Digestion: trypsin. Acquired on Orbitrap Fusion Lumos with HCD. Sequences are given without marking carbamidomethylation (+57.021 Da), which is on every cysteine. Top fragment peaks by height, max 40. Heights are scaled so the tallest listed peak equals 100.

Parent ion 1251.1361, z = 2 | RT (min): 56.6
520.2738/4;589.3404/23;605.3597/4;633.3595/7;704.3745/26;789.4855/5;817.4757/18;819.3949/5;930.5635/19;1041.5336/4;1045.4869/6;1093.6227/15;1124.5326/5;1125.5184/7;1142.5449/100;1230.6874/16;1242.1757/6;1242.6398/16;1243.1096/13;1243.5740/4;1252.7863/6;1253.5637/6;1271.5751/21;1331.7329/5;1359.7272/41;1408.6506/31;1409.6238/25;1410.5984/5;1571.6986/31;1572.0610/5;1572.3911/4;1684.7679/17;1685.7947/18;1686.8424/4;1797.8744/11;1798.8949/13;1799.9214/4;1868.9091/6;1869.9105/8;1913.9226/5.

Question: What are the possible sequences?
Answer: KYEVLALLYHEPPEDDKASQR
Probability: 99%

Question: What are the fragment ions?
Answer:
  520.2738 b4+
  589.3404 y5+
  605.3597 a5+
  633.3595 b5+
  704.3745 y6+
  789.4855 a7+
  817.4757 b7+
  819.3949 y7+
  930.5635 b8+
  1045.4869 y9+
  1093.6227 b9+
  1124.5326 y10-H2O+
  1125.5184 y10-NH3+
  1142.5449 y10+
  1230.6874 b10+
  1242.6398 precursor-NH3++
  1253.5637 y11-H2O+
  1271.5751 y11+
  1331.7329 a11+
  1359.7272 b11+
  1408.6506 y12+
  1571.6986 y13+
  1684.7679 y14+
  1797.8744 b15+
  1868.9091 y16+
  1869.9105 y16+ isotope

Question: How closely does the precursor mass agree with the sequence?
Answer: The expected m/z is 1251.1372, making the error -0.9 ppm.

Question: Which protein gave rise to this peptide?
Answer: Calsequestrin-1 (Casq1, O09165), residues 63 to 83.

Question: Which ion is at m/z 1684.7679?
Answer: m/z 1684.7679 is assigned as y14+, that is, the last 14 residues (LYHEPPEDDKASQR), charge 1+.